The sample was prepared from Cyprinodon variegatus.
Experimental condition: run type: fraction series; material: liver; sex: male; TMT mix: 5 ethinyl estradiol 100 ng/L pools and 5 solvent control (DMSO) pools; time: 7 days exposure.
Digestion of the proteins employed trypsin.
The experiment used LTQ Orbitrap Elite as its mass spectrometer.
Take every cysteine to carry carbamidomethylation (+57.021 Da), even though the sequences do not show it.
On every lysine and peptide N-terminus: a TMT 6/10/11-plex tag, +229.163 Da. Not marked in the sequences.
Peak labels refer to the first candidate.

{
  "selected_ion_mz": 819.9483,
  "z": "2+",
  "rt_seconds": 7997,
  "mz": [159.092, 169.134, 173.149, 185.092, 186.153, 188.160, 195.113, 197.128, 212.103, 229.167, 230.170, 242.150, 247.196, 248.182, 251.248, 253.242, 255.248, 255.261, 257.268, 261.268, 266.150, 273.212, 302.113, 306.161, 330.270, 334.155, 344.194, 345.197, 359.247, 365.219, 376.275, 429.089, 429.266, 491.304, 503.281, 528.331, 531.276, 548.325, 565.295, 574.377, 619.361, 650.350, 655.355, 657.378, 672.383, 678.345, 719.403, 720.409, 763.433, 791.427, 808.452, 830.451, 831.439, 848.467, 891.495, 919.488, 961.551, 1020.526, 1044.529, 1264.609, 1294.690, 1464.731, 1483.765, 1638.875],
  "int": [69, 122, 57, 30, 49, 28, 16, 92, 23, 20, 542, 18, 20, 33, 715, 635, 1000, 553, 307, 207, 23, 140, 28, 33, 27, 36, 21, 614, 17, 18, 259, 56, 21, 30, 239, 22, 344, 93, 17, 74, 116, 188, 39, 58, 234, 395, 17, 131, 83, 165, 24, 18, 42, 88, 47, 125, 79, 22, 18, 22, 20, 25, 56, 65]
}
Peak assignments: y1 376.275 | y2 491.304 | y3 548.325 | y4 619.361 | y5 720.409 | y6 848.467 | y7 961.551 | y9 1294.690 | b1 345.197 | b2 531.276 | b3 678.345 | b4 791.427 | b5 919.488 | b6 1020.526 | y1-NH3 359.247 | y6-H2O 830.451 | y6-NH3 831.439 | a2 503.281 | a3 650.350 | a4 763.433 | a5 891.495 | W immonium 159.092 | whole tag 230.170
Sequence: DWFLQTAGDK (almost certain)
PTMs: only the fixed ones
Elemental formula: C70[13C]8H117N15[15N]2O21
Calculated mass: 1637.8819 Da
Precursor error: +0.1 ppm
Share of listed intensity explained: 43%
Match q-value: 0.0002
Source protein: Glucose-6-phosphate isomerase (A0A3Q2G2P3)
Residues: 226-235
Order taken from the database: none